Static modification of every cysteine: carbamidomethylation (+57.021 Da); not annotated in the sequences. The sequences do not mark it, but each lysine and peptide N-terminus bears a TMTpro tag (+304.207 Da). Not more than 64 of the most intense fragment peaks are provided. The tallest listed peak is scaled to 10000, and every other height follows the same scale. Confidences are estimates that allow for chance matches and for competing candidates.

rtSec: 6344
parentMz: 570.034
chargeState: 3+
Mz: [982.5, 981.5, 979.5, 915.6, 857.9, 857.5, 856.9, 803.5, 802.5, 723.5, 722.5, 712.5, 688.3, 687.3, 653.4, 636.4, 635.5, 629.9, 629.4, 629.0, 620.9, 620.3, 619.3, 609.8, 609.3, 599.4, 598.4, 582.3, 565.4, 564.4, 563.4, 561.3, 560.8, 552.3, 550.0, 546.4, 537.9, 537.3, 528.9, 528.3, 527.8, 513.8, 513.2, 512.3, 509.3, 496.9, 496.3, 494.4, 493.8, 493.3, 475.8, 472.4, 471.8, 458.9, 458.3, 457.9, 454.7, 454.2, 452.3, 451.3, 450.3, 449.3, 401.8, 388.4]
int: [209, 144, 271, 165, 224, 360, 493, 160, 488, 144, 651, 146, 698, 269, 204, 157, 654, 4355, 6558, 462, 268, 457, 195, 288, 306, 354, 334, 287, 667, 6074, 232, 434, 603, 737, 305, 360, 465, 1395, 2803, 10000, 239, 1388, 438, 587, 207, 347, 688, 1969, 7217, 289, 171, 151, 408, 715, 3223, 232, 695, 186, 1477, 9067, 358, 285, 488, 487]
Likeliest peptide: LLAEALASALK
Reliability: 99%
Matched intensity: 66%; Bond coverage: 6 of 10; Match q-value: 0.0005; Order taken from the database: L1-A5
Peak identities: 401.8: b5^2+; 451.3: y1; 452.3: y1 iso1; 458.3: b6^2+; 493.8: b7^2+; 528.3: b8-H2O^2+; 537.3: b8^2+; 546.4: y2-H2O; 564.4: y2; 565.4: y2 iso1; 629.4: b10^2+; 635.5: y3; 636.4: y3 iso1; 722.5: y4; 723.5: y4 iso1; 802.5: b5; 803.5: b5 iso1; 915.6: b6

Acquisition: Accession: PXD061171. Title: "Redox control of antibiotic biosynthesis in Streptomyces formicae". Species sampled: Streptomyces formicae. The enzyme used for digestion was trypsin. Mass spectrometer: Orbitrap Eclipse. Fragmentation method: CID. Fragment m/z values are accurate only to about 0.5.